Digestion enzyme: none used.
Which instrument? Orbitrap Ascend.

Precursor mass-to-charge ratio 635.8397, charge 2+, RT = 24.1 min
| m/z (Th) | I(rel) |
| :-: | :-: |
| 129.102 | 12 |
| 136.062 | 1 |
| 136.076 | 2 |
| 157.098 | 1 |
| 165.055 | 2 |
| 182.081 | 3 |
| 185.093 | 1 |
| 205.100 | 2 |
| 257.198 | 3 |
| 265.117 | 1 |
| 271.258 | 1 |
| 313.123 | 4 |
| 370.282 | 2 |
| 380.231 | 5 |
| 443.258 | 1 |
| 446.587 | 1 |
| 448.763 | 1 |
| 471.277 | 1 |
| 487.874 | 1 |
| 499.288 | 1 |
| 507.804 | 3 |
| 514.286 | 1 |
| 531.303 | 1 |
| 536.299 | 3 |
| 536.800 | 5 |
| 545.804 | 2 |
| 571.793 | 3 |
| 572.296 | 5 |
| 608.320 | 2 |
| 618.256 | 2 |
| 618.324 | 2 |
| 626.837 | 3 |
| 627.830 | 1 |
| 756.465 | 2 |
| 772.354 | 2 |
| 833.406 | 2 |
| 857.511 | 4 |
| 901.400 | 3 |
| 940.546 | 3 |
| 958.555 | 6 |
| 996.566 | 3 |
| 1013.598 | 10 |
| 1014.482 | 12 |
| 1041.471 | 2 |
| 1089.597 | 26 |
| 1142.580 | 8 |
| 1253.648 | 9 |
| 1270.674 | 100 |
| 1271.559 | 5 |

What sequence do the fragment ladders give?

Precursor (2+) at m/z 635.8397: neutral mass 1269.665 Da.

Stepping through the y ions from the C-terminus, beginning from water plus a proton (19.018):
y1 182.081: +163.063 = Y
y2 313.123: +131.042 = M
y? 772.354: +459.231 = a stretch that the mass alone does not identify
y? 901.400: +129.046 = E
y? 1014.482: +113.082 = L/I
y? 1142.580: +128.098 = K
The last y ion falls 128.09 short of MH+, which corresponds to K

b ladder, read from the N-terminal end, beginning with a proton (1.007):
b2 257.198: +256.191 = maybe K + K
b3 370.282: +113.084 = L/I
b? 756.465: +386.183 = a stretch that the mass alone does not identify
b? 857.511: +101.046 = T
b? 958.555: +101.044 = T
b? 1089.597: +131.042 = M
From the final b ion to the full peptide (MH+, water subtracted): 163.06 = Y

The complement of y 772.354 lies 257.14 from b 756.465: a gap (could be E + K, or R + T, in either order)

Reading, N- to C-terminus: KKLE[257.14]TTMY (unresolved stretches are given as masses). Read L as L or I.

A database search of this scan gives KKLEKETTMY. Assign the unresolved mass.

The gap of 257.14 is KE, calculated 257.138.
Whole peptide: calculated 1269.664 Da, measured 1269.665.

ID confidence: 0.99
Annotated peaks:
ion	m/z
y1	182.081
y2	313.123
y6	772.354
y7	901.400
y8	1014.482
y9	1142.580
y9++	571.793
b2	257.198
b3	370.282
b6	756.465
b7	857.511
b8	958.555
b9	1089.597
b8-H2O	940.546
b9-H2O++	536.299
parent-H2O++	626.837
parent	1270.674
imm(Y)	136.076